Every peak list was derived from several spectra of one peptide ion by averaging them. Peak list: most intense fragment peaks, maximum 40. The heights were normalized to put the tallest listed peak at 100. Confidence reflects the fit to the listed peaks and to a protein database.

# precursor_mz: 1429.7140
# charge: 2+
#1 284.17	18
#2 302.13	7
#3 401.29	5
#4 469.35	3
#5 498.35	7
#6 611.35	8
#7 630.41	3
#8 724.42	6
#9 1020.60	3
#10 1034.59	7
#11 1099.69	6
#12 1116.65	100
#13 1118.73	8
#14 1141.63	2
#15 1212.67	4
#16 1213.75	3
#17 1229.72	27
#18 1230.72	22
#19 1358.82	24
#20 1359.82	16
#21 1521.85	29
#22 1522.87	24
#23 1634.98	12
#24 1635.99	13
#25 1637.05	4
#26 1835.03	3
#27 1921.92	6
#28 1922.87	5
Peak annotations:
y11: 1116.65
y12 +L: 1229.72
y13 +E: 1358.82
y14 +Y: 1521.85
y15 +L: 1634.98
y17 +SL: 1835.03
y18 +S: 1921.92
y3-17: 302.13
y11-17: 1099.69
y12-17: 1212.67
b2-17: 284.17
a4: 469.35
y12-17 isotope: 1213.75
y12 isotope: 1230.72
y13 isotope: 1359.82
y14 isotope: 1522.87
y15 isotope: 1635.99
y18 isotope: 1922.87
Putative IDs:
1. WNVPVPEDSSLLYELPNGVSTIEGSR 90%
Modified residues: none; Formula: C127H196N32O43; Monoisotopic mass: 2857.4134 Da; Matched intensity: 85%; Cleavages seen: 7 of 25; Residues the ladder does not order: W1-D8, S10-L11, P16-R26

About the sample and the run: Taxonomy: Zea mays. Fragmentation type: HCD. Fragment tolerance: 0.5 m/z.